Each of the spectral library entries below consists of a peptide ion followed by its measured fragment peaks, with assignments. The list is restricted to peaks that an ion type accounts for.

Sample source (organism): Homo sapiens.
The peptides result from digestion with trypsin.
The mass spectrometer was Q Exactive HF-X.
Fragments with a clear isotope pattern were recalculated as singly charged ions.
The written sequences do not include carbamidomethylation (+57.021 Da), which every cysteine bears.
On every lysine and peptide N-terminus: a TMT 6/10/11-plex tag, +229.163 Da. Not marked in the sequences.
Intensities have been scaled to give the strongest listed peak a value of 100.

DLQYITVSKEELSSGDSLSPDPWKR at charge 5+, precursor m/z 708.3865
136.076 : 26 (imm(Y))
159.092 : 2 (imm(W))
173.129 : 6 (internal-TV-CO)
175.119 : 6 (y1)
197.128 : 3 (internal-IT-H2O)
201.123 : 3 (internal-TV)
215.139 : 3 (internal-IT)
230.170 : 13 (intact tag)
260.088 : 2 (internal-SGD)
345.197 : 5 (b1)
347.119 : 2 (internal-SSGD)
427.287 : 2 (internal-SK-H2O)
445.298 : 2 (internal-SK)
458.281 : 7 (b2)
558.344 : 3 (a3)
574.341 : 3 (internal-SKE)
586.340 : 50 (b3)
703.382 : 6 (internal-SKEE)
721.409 : 5 (a4)
749.404 : 43 (b4)
798.483 : 4 (y4-NH3)
815.509 : 100 (y4)
862.490 : 8 (b5)
945.525 : 11 (b6-H2O)
963.537 : 13 (b6)
1027.589 : 9 (y6)
1114.622 : 10 (y7)
1227.708 : 5 (y8)
1314.739 : 20 (y9)
1429.761 : 4 (y10)
1486.786 : 12 (y11)
1506.895 : 3 (b9)
1573.818 : 11 (y12)
1635.937 : 4 (b10)
1660.849 : 16 (y13)
1736.989 : 2 (a11)
1764.980 : 10 (b11)
1878.062 : 2 (b12)
2389.273 : 4 (y17)
2476.310 : 21 (y18)
2575.381 : 13 (y19)
2658.406 : 8 (y20-H2O)
2676.427 : 32 (y20)
2789.511 : 3 (y21)
Conf.: 0.99

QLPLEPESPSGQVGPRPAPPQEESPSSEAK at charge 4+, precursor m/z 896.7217
101.071 : 5 (imm(Q))
102.055 : 5 (imm(E))
157.097 : 13 (internal-VG)
185.092 : 16 (internal-SP)
199.108 : 7 (internal-EP-CO)
226.119 : 5 (internal-PQ)
227.102 : 15 (internal-EP)
230.170 : 25 (intact tag)
254.114 : 6 (internal-SPS-H2O)
272.123 : 4 (internal-SPS)
314.134 : 17 (internal-PES)
330.233 : 5 (a1)
358.228 : 34 (b1)
370.172 : 10 (internal-PSGQ)
376.275 : 34 (y1)
443.318 : 7 (a2)
447.313 : 44 (y2)
452.214 : 6 (internal-PPQE)
471.313 : 65 (b2)
568.365 : 11 (b3)
576.355 : 19 (y3)
581.256 : 5 (internal-PPQEE)
653.454 : 4 (a4)
663.388 : 31 (y4)
668.289 : 4 (internal-PPQEES)
681.450 : 22 (b4)
750.420 : 29 (y5)
757.880 : 4 (y12++)
782.497 : 10 (a5)
810.493 : 96 (b5)
829.463 : 5 (y6-H2O)
847.472 : 100 (y6)
934.505 : 24 (y7)
1036.585 : 17 (b7)
1063.547 : 5 (y8)
1105.608 : 4 (b8-H2O)
1123.619 : 15 (b8)
1902.029 : 4 (b16)
1935.995 : 5 (y16)
1993.019 : 17 (y17)
2042.121 : 15 (a18)
2070.119 : 21 (b18)
2092.088 : 8 (y18)
2392.281 : 8 (b21)
2461.249 : 18 (y22)
2521.319 : 7 (b22)
2548.273 : 4 (y23)
2650.362 : 10 (b23)
2709.398 : 7 (a24)
2719.376 : 6 (b24-H2O)
2737.395 : 13 (b24)
Conf.: 0.99

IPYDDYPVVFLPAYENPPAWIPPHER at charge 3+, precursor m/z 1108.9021
110.071 : 5 (imm(H))
120.081 : 15 (imm(F))
136.076 : 27 (imm(Y))
141.102 : 6 (internal-PA-CO)
159.092 : 4 (imm(W))
169.097 : 17 (internal-PA)
169.134 : 10 (internal-PV-CO)
175.119 : 9 (y1)
195.113 : 4 (internal-PP)
197.128 : 16 (internal-PV)
230.170 : 20 (intact tag)
266.149 : 7 (internal-PPA)
296.197 : 11 (internal-PVV)
304.163 : 4 (y2)
315.259 : 6 (a1)
332.160 : 9 (internal-PAY)
343.254 : 24 (b1)
355.176 : 5 (internal-PAW)
407.156 : 4 (internal-YEN)
452.229 : 12 (internal-PPAW)
461.204 : 8 (internal-PAYE)
491.178 : 3 (internal-PYDD)
538.273 : 8 (y4)
565.313 : 9 (internal-PPAWI)
575.246 : 4 (internal-PAYEN)
618.300 : 12 (y5-NH3)
635.326 : 85 (y5)
718.396 : 7 (b4)
748.409 : 10 (y6)
833.424 : 49 (b5)
934.488 : 7 (y7)
968.490 : 4 (a6)
996.487 : 100 (b6)
1093.541 : 38 (b7)
1102.580 : 21 (y9)
1192.608 : 44 (b8)
1199.631 : 65 (y10)
1291.676 : 31 (b9)
1313.673 : 15 (y11)
1438.744 : 18 (b10)
1551.828 : 12 (b11)
1605.778 : 5 (y13)
1773.868 : 33 (y15)
Conf.: 0.99

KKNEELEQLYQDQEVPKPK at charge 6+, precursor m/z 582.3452
101.071 : 11 (imm(Q))
102.055 : 3 (imm(E))
136.076 : 25 (imm(Y))
230.170 : 12 (intact tag)
244.093 : 4 (internal-NE)
376.275 : 8 (y1)
455.317 : 3 (y2-H2O)
473.328 : 15 (y2)
830.586 : 2 (y3)
927.639 : 67 (y4)
1026.708 : 9 (y5)
1155.750 : 8 (y6)
1266.782 : 5 (y7-NH3)
1283.808 : 3 (y7)
1316.814 : 13 (b5)
1398.836 : 6 (y8)
1429.897 : 10 (b6)
1530.946 : 6 (a7)
1558.941 : 48 (b7)
1659.005 : 20 (a8)
1687.000 : 100 (b8)
1772.090 : 4 (a9)
1800.084 : 28 (b9)
1963.149 : 5 (b10)
2206.240 : 3 (b12)
Conf.: 0.99

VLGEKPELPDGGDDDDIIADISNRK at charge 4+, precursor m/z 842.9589
227.103 : 3 (internal-PE)
230.170 : 33 (intact tag)
301.243 : 7 (a1)
329.238 : 11 (b1)
376.275 : 7 (y1)
442.323 : 5 (b2)
628.387 : 4 (b4)
716.425 : 4 (y4-NH3)
733.451 : 6 (y4)
846.536 : 39 (y5)
883.497 : 2 (b13++)
944.535 : 2 (y6-NH3)
957.649 : 5 (a5)
961.564 : 4 (y6)
985.644 : 15 (b5)
1015.574 : 3 (y7-NH3)
1032.600 : 8 (y7)
1145.684 : 7 (y8)
1183.746 : 6 (a7)
1211.740 : 38 (b7)
1258.769 : 18 (y9)
1296.830 : 10 (a8)
1324.824 : 24 (b8)
1373.796 : 11 (y10)
1488.822 : 8 (y11)
1536.905 : 19 (b10)
1603.850 : 7 (y12)
1832.918 : 22 (y15)
1881.003 : 2 (b14)
1947.944 : 4 (y16)
1996.027 : 5 (b15)
2044.999 : 23 (y17)
2111.055 : 22 (b16)
2158.078 : 4 (y18)
2224.141 : 5 (b17)
2384.176 : 6 (y20)
2523.281 : 3 (b20)
2741.438 : 3 (y21)
2927.511 : 5 (y23)
3040.588 : 7 (y24)
3368.816 : 100 (precursor)
Conf.: 0.99